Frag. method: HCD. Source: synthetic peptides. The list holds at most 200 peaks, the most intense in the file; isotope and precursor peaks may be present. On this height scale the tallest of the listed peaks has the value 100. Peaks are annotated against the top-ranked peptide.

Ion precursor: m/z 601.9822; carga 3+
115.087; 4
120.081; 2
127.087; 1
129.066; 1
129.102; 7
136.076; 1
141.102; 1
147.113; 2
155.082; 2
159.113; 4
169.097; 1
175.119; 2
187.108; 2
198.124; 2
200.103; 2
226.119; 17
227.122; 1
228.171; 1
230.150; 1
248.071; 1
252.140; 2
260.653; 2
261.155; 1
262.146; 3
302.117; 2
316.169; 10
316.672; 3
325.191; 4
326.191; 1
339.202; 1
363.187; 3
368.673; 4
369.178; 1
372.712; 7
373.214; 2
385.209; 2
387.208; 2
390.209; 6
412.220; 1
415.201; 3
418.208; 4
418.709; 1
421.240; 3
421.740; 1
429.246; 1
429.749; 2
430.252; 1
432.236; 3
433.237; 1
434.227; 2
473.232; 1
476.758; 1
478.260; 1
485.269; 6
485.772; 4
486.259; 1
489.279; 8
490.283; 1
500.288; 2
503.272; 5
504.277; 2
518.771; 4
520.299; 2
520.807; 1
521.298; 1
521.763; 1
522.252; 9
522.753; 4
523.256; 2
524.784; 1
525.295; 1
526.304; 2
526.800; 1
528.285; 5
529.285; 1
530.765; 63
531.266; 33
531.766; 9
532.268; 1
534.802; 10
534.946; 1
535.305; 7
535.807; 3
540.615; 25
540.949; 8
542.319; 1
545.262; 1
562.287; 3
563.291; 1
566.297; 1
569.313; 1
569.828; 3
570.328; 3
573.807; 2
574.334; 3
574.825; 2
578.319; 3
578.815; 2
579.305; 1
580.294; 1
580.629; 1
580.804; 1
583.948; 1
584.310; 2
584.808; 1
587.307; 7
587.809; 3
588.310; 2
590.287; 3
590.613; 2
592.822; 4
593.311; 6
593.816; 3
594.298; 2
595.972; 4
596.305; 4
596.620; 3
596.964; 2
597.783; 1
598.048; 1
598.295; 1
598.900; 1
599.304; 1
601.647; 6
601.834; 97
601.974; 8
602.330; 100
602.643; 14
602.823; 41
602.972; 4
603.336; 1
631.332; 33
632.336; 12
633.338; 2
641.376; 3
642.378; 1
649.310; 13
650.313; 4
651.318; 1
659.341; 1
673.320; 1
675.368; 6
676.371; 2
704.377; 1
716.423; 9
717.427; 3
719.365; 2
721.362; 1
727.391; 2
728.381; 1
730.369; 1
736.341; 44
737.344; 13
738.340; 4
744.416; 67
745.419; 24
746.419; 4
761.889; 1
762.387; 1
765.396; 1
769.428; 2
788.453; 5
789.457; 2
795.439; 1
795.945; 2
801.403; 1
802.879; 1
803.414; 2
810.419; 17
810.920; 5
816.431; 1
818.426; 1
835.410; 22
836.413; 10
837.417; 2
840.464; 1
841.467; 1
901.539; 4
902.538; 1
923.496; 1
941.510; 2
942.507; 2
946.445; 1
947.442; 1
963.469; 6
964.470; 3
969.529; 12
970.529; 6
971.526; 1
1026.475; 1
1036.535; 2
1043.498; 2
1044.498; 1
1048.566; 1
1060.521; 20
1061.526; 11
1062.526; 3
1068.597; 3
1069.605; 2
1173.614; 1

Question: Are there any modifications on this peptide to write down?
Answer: Yes, the peptide carries carbamidomethylation on C11.

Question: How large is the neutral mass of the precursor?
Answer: It is 1802.925 Da, since (m/z − 1.00728) × 3 gives that value.

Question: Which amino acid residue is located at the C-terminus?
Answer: Arginine, R.

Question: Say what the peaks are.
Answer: 175.119 -> y1 | 390.209 -> y3 | 489.279 -> y4 | 649.310 -> y5 | 736.341 -> y6 | 368.673 -> y6^2 | 835.410 -> y7 | 418.208 -> y7^2 | 963.469 -> y8 | 1060.521 -> y9 | 530.765 -> y9^2 | 1173.614 -> y10 | 587.307 -> y10^2 | 432.236 -> b3 | 503.272 -> b4 | 252.140 -> b4^2 | 631.332 -> b5 | 316.169 -> b5^2 | 744.416 -> b6 | 372.712 -> b6^2 | 421.240 -> b7^2 | 969.529 -> b8 | 485.269 -> b8^2 | 1068.597 -> b9 | 534.802 -> b9^2 | 578.319 -> b10^2 | 946.445 -> y8-17 | 473.232 -> y8-18^2 | 1043.498 -> y9-17 | 521.763 -> y9-18^2 | 522.252 -> y9-17^2 | 727.391 -> b6-17 | 476.758 -> b8-17^2 | 569.313 -> b10-18^2 | 603.336 -> a5 | 716.423 -> a6 | 159.113 -> int(VS-28) | 169.097 -> int(VS-18) | 187.108 -> int(VS) | 198.124 -> int(PQ-28) | 200.103 -> int(QA) | 226.119 -> int(PQ) | 248.071 -> int(SC[Carbamidomethyl]) | 339.202 -> int(QLP) | 412.220 -> int(PQVS) | 120.081 -> Imm-F | 227.122 -> int(PQ) M+1 | 316.672 -> b5^2 M+1 | 369.178 -> y6^2 M+1 | 373.214 -> b6^2 M+1 | 418.709 -> y7^2 M+1 | 421.740 -> b7^2 M+1 | 433.237 -> b3 M+1 | 485.772 -> b8^2 M+1 | 490.283 -> y4 M+1 | 504.277 -> b4 M+1 | 522.753 -> y9-17^2 M+1 | 523.256 -> y9-17^2 M+2 | 531.266 -> y9^2 M+1 | 531.766 -> y9^2 M+2 | 532.268 -> y9^2 M+3 | 535.305 -> b9^2 M+1 | 535.807 -> b9^2 M+2 | 587.809 -> y10^2 M+1 | 588.310 -> y10^2 M+2 | 632.336 -> b5 M+1 | 633.338 -> b5 M+2 | 650.313 -> y5 M+1 | 651.318 -> y5 M+2 | 717.427 -> a6 M+1 | 737.344 -> y6 M+1 | 745.419 -> b6 M+1 | 746.419 -> b6 M+2 | 836.413 -> y7 M+1 | 837.417 -> y7 M+2 | 947.442 -> y8-17 M+1 | 964.470 -> y8 M+1 | 970.529 -> b8 M+1 | 971.526 -> b8 M+2 | 1044.498 -> y9-17 M+1 | 1061.526 -> y9 M+1 | 1062.526 -> y9 M+2 | 1069.605 -> b9 M+1

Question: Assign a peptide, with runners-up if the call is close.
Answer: RFQAQLPQVSC[Carbamidomethyl]VQSR (confidence 0.99)

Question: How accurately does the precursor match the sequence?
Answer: +2.1 ppm, based on a calculated m/z of 601.9809.